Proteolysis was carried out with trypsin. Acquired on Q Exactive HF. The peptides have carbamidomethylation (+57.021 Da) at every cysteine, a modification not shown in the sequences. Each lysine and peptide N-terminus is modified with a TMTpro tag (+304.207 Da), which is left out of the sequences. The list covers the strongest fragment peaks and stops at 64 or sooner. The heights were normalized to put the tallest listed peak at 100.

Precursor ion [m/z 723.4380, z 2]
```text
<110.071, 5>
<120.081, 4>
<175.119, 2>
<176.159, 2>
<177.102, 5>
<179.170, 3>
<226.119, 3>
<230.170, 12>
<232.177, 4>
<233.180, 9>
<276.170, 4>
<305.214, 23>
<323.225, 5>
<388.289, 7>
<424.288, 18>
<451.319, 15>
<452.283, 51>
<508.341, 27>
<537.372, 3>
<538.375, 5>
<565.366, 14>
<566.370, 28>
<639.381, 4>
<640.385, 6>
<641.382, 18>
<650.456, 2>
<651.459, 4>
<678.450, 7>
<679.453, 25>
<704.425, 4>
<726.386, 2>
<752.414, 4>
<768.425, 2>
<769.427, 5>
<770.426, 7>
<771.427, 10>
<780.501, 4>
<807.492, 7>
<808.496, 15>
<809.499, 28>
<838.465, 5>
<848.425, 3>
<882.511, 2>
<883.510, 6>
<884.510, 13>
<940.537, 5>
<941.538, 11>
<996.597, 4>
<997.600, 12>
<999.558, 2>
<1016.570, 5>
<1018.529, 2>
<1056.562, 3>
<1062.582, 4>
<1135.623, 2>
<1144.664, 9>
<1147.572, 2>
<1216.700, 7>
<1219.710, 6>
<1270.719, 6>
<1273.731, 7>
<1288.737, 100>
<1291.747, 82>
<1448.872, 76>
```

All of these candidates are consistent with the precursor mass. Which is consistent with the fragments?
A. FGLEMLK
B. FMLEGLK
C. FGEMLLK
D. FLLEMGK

D, sequence FLLEMGK. Compare the matched b and y ions: 2 for A, 2 for B, 2 for C and 8 for D.

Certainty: secure, 99%
Ions assigned: Imm-F 120.081; cleaved tag 305.214; a1 424.288; y1 451.319; b1 452.283; y2 508.341; a2 537.372; b2 565.366; y3 639.381; a3 650.456; b3 678.450; y4 768.425; b4 807.492